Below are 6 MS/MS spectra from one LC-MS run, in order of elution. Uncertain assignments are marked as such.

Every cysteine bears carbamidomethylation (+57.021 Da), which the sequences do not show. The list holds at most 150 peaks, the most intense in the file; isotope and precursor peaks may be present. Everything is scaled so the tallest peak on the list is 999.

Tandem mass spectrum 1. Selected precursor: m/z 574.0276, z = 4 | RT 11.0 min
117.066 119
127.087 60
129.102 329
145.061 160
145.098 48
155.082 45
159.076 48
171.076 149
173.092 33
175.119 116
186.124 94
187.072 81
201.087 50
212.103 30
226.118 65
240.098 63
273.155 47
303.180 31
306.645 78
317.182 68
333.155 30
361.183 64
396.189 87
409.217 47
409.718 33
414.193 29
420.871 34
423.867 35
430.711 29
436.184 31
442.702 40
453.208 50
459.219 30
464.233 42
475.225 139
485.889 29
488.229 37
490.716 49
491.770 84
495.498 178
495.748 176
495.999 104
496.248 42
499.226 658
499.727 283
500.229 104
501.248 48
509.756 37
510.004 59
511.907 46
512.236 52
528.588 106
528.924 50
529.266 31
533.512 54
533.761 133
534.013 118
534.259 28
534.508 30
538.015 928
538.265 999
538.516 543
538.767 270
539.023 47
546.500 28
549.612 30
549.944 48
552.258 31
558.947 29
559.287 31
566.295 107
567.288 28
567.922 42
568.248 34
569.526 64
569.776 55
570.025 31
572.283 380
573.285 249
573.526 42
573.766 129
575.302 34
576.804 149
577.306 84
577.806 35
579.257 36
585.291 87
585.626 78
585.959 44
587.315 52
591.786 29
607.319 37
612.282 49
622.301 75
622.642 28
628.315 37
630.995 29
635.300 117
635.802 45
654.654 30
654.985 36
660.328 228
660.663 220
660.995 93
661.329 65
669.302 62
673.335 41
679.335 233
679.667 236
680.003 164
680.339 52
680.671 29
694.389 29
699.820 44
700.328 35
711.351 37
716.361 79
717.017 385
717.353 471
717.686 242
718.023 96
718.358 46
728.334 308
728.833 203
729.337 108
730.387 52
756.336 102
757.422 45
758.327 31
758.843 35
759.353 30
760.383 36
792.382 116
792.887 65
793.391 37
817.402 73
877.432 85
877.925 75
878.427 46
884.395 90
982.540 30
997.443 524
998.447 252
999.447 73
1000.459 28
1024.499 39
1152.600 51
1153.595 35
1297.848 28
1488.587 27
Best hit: GSP[Oxidation]GPQGIKGESGKP[Oxidation]GASGHNGER
Confidence in the match: medium
Observed mass: 2292.081 Da
Peak assignments:
117.066,a2
127.087,internal-GP-CO
145.061,b2
155.082,internal-GP
159.076,internal-AS
171.076,internal-P[Oxidation]G
173.092,internal-SP[Oxidation]-CO
175.119,y1
186.124,internal-KG
187.072,internal-GE
201.087,internal-SP[Oxidation]
226.118,internal-PQ
240.098,b3-H2O
273.155,internal-SGK
306.645,y5^2+
333.155,y10^3+
361.183,y3
396.189,internal-P[Oxidation]GPQ
414.193,y8^2+
423.867,y13^3+
442.702,y9^2+
453.208,internal-P[Oxidation]GPQG
475.225,y4
485.889,y15^3+
490.716,y10-NH3^2+
499.226,y10^2+
499.727,y10^2+ isotope
500.229,y10^2+ 2nd isotope
509.756,y21^4+
510.004,y21^4+ isotope
528.588,y16^3+
528.924,y16^3+ isotope
538.015,y22^4+
538.265,y22^4+ isotope
538.516,y22^4+ 2nd isotope
538.767,y22^4+ 3rd isotope
566.295,internal-P[Oxidation]GPQGI
569.526,precursor-H2O^4+
569.776,precursor-NH3^4+
570.025,precursor-NH3^4+ isotope
579.257,b7-H2O
585.291,y18^3+
585.626,y18^3+ isotope
585.959,y18^3+ 2nd isotope
591.786,y12^2+
612.282,y5
635.300,y13^2+
635.802,y13^2+ isotope
660.328,y20^3+
660.663,y20^3+ isotope
660.995,y20^3+ 2nd isotope
661.329,y20^3+ 3rd isotope
669.302,y6
679.335,y21^3+
679.667,y21^3+ isotope
680.003,y21^3+ 2nd isotope
680.339,y21^3+ 3rd isotope
699.820,y14^2+
700.328,y14^2+ isotope
717.017,y22^3+
717.353,y22^3+ isotope
717.686,y22^3+ 2nd isotope
718.023,y22^3+ 3rd isotope
728.334,y15^2+
728.833,y15^2+ isotope
729.337,y15^2+ 2nd isotope
756.336,y7
760.383,b17-H2O^2+
792.382,y16^2+
792.887,y16^2+ isotope
793.391,y16^2+ 2nd isotope
877.432,y18^2+
884.395,y9
997.443,y10
998.447,y10 isotope
999.447,y10 2nd isotope
1000.459,y10 3rd isotope
1024.499,b11

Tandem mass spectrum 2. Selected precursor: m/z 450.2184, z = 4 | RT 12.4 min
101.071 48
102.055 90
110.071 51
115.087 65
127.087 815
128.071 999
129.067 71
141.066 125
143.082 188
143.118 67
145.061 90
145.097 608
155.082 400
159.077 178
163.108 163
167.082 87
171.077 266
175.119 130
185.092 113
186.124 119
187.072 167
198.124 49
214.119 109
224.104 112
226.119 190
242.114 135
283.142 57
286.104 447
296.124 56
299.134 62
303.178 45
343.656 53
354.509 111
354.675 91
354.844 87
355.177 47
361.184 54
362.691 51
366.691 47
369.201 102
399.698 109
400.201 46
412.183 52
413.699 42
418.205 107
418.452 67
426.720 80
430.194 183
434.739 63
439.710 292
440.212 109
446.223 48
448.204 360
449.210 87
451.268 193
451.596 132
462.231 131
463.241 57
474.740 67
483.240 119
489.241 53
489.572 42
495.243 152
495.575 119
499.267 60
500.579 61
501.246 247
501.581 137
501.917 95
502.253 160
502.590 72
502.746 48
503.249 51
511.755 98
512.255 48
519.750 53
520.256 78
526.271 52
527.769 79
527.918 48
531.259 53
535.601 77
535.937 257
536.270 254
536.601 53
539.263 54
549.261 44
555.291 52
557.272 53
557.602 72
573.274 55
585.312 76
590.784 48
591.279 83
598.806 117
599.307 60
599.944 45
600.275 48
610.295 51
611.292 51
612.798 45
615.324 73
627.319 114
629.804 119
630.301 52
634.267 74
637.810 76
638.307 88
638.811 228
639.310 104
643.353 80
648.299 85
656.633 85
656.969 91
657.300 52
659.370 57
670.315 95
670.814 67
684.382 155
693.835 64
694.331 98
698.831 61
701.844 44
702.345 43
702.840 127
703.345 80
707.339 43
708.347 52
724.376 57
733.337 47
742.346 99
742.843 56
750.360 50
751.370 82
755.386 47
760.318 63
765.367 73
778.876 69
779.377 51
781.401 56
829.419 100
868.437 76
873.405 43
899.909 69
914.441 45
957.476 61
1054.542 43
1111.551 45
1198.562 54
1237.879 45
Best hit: GAP[Oxidation]GP[Oxidation]QGPRGDKGETGER
Confidence in the match: very low
Also possible: GAP[Oxidation]GPQGP[Oxidation]RGDKGETGER (very low)
Too few site-determining ions to place the modification firmly.
Observed mass: 1796.844 Da
Peak assignments for the leading candidate:
101.071,a2
102.055,imm E
129.067,b2
175.119,y1
214.119,a3
224.104,b3-H2O
242.114,b3
299.134,b4
361.184,y3
412.183,b5
418.205,y16^4+
418.452,y16^4+ isotope
462.231,y4
500.579,y14^3+
557.272,y16^3+
557.602,y16^3+ isotope
573.274,y5-H2O
591.279,y5
629.804,y12^2+
630.301,y12^2+ isotope
648.299,y6
693.835,y13^2+
694.331,b8
750.360,y14^2+
778.876,y15^2+
779.377,y15^2+ isotope
873.405,y8-H2O

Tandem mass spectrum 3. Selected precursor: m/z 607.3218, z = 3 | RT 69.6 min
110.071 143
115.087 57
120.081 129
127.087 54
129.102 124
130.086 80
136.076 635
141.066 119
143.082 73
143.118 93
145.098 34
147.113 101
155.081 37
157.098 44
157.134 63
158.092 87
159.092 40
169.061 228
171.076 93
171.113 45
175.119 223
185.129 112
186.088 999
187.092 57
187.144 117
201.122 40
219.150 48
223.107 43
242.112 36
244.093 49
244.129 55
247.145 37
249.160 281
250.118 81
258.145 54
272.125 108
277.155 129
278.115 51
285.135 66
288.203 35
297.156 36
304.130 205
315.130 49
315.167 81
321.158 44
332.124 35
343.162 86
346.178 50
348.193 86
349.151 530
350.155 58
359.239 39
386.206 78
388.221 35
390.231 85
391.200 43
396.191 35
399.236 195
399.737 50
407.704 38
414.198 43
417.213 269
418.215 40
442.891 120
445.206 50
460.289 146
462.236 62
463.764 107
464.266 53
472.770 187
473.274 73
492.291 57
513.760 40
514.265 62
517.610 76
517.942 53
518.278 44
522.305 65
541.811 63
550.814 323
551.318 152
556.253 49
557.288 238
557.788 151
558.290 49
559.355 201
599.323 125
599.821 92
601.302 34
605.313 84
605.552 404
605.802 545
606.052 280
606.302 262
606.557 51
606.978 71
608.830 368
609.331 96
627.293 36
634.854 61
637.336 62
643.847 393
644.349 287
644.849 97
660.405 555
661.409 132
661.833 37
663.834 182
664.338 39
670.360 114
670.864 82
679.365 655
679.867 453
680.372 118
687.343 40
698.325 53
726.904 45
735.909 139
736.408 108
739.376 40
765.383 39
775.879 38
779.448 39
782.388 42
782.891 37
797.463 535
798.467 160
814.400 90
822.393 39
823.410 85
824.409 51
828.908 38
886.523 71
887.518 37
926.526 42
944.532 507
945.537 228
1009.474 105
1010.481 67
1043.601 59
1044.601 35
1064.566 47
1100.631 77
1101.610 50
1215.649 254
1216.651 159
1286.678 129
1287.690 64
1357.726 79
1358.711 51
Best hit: ANYIAAN[Deamidated]GVFHTVTALR picked at isotope +1
Confidence in the match: fairly high
Modified residues: deamidation on N7
Observed mass: 1818.944 Da (M+1 peak)
Peak assignments:
110.071,imm H
115.087,internal-AA-CO
120.081,imm F
129.102,internal-GV-CO
136.076,imm Y
143.082,internal-AA
157.098,internal-GV
157.134,internal-IA-CO
158.092,a2
169.061,b2-NH3
175.119,y1
185.129,internal-IA
186.088,b2
187.092,b2 isotope
201.122,internal-TV
219.150,internal-VF-CO
244.093,internal-AN[Deamidated]G
247.145,internal-VF
249.160,internal-YI-CO
250.118,internal-NY-CO
272.125,internal-N[Deamidated]GV
277.155,internal-YI
278.115,internal-NY
285.135,internal-FH
288.203,y2
315.130,internal-AAN[Deamidated]G
321.158,a3
332.124,b3-NH3
343.162,internal-AN[Deamidated]GV
348.193,internal-YIA
349.151,b3
350.155,b3 isotope
359.239,y3
390.231,y7-H2O^2+
391.200,internal-NYI
399.236,y7^2+
399.737,y7^2+ isotope
445.206,b4-NH3
460.289,y4
462.236,b4
463.764,y8-H2O^2+
464.266,y8-H2O^2+ isotope
472.770,y8^2+
473.274,y8^2+ isotope
522.305,y9^2+
541.811,y10-H2O^2+
550.814,y10^2+
551.318,y10^2+ isotope
559.355,y5
599.323,y11-H2O^2+
599.821,y11-H2O^2+ isotope
643.847,y12^2+
644.349,y12^2+ isotope
644.849,y12^2+ 2nd isotope
660.405,y6
661.409,y6 isotope
670.360,y13-H2O^2+
670.864,y13-H2O^2+ isotope
679.365,y13^2+
679.867,y13^2+ isotope
680.372,y13^2+ 2nd isotope
726.904,y14-H2O^2+
735.909,y14^2+
736.408,y14^2+ isotope
779.448,y7-H2O
797.463,y7
798.467,y7 isotope
926.526,y8-H2O
944.532,y8
945.537,y8 isotope
1043.601,y9
1044.601,y9 isotope
1100.631,y10
1215.649,y11
1216.651,y11 isotope
1286.678,y12
1287.690,y12 isotope
1357.726,y13

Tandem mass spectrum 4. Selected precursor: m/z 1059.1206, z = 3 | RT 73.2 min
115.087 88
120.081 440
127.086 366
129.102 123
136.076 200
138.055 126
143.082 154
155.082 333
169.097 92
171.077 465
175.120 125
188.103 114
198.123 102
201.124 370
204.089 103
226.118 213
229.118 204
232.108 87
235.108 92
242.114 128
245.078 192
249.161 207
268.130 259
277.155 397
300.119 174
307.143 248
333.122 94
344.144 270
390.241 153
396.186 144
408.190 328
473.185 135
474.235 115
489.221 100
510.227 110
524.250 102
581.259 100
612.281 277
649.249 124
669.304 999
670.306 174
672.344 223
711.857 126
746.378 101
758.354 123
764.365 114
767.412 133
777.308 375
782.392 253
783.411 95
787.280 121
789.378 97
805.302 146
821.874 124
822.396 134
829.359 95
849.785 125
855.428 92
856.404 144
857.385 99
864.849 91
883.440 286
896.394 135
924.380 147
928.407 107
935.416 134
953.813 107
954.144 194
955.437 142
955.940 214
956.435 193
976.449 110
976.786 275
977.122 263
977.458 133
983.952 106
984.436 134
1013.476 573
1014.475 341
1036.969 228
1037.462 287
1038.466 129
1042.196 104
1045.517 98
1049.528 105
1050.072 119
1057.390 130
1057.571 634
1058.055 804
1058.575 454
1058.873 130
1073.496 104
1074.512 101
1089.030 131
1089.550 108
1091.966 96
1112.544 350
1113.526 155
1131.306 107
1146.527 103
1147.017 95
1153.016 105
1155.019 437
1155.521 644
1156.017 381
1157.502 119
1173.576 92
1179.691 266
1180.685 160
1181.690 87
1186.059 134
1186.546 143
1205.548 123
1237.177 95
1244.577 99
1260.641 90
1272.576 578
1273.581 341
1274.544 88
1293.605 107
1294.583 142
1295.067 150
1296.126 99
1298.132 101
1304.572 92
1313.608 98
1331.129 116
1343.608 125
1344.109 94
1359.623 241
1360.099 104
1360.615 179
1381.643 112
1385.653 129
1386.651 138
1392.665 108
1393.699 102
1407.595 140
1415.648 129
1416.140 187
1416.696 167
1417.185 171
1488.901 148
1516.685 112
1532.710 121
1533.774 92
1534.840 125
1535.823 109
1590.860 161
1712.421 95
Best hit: DLDECQTKQHN[Deamidated]CQFLCVN[Deamidated]TLGGFTCK
Confidence in the match: very low
Also possible: DLDECQTKQHN[Deamidated]CQ[Deamidated]FLCVNTLGGFTCK (very low); DLDECQTKQHNCQ[Deamidated]FLCVN[Deamidated]TLGGFTCK (very low); DLDECQ[Deamidated]TKQHN[Deamidated]CQFLCVNTLGGFTCK (very low)
Too few site-determining ions to place the modification firmly.
Observed mass: 3174.340 Da
Peak assignments for the leading candidate:
120.081,imm F
129.102,y1-H2O
201.124,a2
229.118,b2
307.143,y2
344.144,b3
408.190,y3
473.185,b4
612.281,y5
669.304,y6
670.306,y6 isotope
764.365,y7-H2O
782.392,y7
883.440,y8
1407.595,y23-H2O^2+

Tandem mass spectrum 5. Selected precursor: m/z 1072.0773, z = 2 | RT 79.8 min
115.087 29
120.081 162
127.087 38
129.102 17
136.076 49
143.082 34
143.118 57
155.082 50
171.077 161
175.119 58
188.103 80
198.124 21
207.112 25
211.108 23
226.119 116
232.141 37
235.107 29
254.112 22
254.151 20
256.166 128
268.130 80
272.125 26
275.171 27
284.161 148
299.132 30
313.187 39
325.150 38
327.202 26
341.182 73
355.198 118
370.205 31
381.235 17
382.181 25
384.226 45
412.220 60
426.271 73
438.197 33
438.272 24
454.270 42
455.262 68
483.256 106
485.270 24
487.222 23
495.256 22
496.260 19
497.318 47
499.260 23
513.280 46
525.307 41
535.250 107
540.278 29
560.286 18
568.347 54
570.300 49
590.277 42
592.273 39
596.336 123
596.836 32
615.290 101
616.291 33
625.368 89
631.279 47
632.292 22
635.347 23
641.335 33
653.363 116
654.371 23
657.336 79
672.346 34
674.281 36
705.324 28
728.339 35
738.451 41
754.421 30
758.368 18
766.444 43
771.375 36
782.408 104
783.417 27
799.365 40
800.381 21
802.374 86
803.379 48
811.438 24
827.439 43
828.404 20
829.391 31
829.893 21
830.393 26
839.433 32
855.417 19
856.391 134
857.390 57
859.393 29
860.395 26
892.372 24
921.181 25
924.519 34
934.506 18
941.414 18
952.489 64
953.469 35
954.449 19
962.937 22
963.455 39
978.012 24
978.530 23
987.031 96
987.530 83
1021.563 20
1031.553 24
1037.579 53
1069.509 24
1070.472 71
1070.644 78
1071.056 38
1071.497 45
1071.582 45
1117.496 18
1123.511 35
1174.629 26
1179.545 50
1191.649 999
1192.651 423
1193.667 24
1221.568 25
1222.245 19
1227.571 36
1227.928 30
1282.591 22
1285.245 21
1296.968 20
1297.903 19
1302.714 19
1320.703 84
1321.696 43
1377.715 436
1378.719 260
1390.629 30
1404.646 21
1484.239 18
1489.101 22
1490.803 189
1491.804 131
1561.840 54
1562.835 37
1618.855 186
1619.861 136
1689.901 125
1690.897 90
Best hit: GLP[Oxidation]GIAGALGEPGPLGISGPP[Oxidation]GAR
Confidence in the match: medium
Observed mass: 2142.140 Da
Peak assignments:
127.087,internal-PG-CO
143.082,internal-P[Oxidation]G-CO
143.118,a2
155.082,internal-PG
171.077,internal-P[Oxidation]G
175.119,y1
211.108,internal-PP[Oxidation]
256.166,a3
268.130,internal-GPP[Oxidation]
284.161,b3
313.187,a4
325.150,internal-GPP[Oxidation]G
341.182,b4
355.198,internal-P[Oxidation]GIA
412.220,internal-P[Oxidation]GIAG
426.271,a5
454.270,b5
483.256,internal-P[Oxidation]GIAGA
513.280,y5
525.307,b6
570.300,y6
596.336,y13^2+
596.836,y13^2+ isotope
625.368,a8
635.347,b8-H2O
653.363,b8
654.371,b8 isotope
657.336,y7
738.451,a9
766.444,b9
827.439,y9
934.506,b11-H2O
978.012,y22-H2O^2+
978.530,y22-NH3^2+
987.031,y22^2+
987.530,y22^2+ isotope
1031.553,b12-H2O
1037.579,y11
1174.629,y13-NH3
1191.649,y13
1192.651,y13 isotope
1320.703,y14
1321.696,y14 isotope
1377.715,y15
1378.719,y15 isotope
1490.803,y16
1491.804,y16 isotope
1561.840,y17
1562.835,y17 isotope
1618.855,y18
1619.861,y18 isotope
1689.901,y19
1690.897,y19 isotope

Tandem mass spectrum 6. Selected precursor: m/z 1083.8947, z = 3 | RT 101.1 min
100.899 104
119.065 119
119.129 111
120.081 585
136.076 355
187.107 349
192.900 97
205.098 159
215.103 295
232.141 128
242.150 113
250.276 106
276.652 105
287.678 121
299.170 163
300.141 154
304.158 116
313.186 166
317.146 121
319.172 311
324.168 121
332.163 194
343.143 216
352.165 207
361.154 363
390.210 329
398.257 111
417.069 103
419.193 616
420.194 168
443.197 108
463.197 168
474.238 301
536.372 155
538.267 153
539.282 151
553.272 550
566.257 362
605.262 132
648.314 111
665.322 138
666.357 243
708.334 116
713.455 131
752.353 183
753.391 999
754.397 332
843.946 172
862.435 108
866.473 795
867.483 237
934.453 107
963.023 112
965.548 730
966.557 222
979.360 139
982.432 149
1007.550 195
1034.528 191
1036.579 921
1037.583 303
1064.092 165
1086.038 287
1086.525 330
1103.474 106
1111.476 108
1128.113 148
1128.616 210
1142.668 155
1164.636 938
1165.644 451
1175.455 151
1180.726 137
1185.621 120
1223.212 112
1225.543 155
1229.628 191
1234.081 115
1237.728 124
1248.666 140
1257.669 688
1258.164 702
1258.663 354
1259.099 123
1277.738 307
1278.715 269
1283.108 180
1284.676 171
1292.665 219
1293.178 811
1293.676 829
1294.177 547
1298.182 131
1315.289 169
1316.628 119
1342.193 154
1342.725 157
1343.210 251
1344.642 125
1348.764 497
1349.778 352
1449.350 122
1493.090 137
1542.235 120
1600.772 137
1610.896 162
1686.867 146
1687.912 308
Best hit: DVFGFVAGSDQLNVISCQGLSQ[Deamidated]GRPGISLVK
Confidence in the match: low
Also possible: DVFGFVAGSDQLN[Deamidated]VISCQGLSQGRPGISLVK (very low); DVFGFVAGSDQLNVISCQ[Deamidated]GLSQGRPGISLVK (very low)
Too few site-determining ions to place the modification firmly.
Observed mass: 3248.662 Da
Peak assignments for the leading candidate:
120.081,imm F
187.107,a2
215.103,b2
343.143,internal-ISC-H2O
352.165,internal-FGF
361.154,internal-ISC
419.193,b4
420.194,b4 isotope
538.267,a5
566.257,b5
665.322,b6
713.455,y7
1007.550,y19^2+
1064.092,y20^2+
1128.113,y21^2+
1128.616,y21^2+ isotope
1142.668,y11
1185.621,y22^2+
1237.728,y12-H2O
1248.666,y24-H2O^2+
1257.669,y24^2+
1258.164,y24^2+ isotope
1258.663,y24^2+ 2nd isotope
1284.676,y25-NH3^2+
1293.178,y25^2+
1293.676,y25^2+ isotope
1294.177,y25^2+ 2nd isotope
1342.725,y26^2+
1687.912,y16

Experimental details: Sample: Mus musculus. The study compares the protein composition of extracellular matrices deposited in vitro by neonatal mouse dermal fibroblasts from wild-type, Spag17 heterozygous and Spag17 knockout mice. Cell-derived matrices were decellularized and analysed by label-free LC-MS/MS proteomics. Conditions of this sample: material: extracellular matrix deposited by neonatal dermal fibroblasts; genotype: wild type; extract: decellularized matrix, urea solubilized, deglycosylated, Lys-C/trypsin digest. Digestion enzyme: trypsin. Analysis was carried out on LTQ Orbitrap Velos.